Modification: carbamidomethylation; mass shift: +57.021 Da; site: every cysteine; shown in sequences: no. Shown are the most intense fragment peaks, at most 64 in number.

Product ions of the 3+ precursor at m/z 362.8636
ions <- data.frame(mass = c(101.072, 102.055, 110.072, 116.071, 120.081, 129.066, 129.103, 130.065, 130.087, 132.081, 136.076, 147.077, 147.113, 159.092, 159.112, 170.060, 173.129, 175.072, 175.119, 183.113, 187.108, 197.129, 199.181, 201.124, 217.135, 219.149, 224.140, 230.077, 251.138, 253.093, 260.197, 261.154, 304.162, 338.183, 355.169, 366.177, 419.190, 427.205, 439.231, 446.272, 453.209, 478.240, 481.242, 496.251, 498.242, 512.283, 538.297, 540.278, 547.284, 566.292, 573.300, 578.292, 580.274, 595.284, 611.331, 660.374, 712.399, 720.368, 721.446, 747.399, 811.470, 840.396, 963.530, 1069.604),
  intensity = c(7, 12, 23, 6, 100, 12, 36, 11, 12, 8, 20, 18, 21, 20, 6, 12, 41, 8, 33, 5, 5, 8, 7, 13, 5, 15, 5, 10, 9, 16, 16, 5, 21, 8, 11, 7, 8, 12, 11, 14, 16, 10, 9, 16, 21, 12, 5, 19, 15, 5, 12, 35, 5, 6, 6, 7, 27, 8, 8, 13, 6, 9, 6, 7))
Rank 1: SSTVSIHDIK 0.99
Chemical formula: C46H79N13O17
Theoretical neutral mass: 1085.5717 Da
Error: -2.5 ppm
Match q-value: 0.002
Organism: Trypanosoma brucei
Order taken from the database: S5-I6, H7-D8
Peak assignments: 129.10 y1-H2O, 712.40 y6, 110.07 immonium H, 147.11 y1, 147.08 a2, 260.20 y2, 512.28 y4, 130.09 y1-NH3, 175.07 b2, 811.47 y7

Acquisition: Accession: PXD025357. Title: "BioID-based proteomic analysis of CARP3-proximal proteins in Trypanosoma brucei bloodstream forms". Origin (species): Trypanosoma brucei. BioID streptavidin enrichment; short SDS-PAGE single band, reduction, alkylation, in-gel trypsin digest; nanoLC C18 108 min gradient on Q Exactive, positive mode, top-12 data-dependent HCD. Recorded for this sample: material: cells; time: bloodstream form. Enzyme used for proteolysis: trypsin. The mass spectrometer used for acquisition was Q Exactive. Fragments with a clear isotope pattern were recalculated as singly charged ions.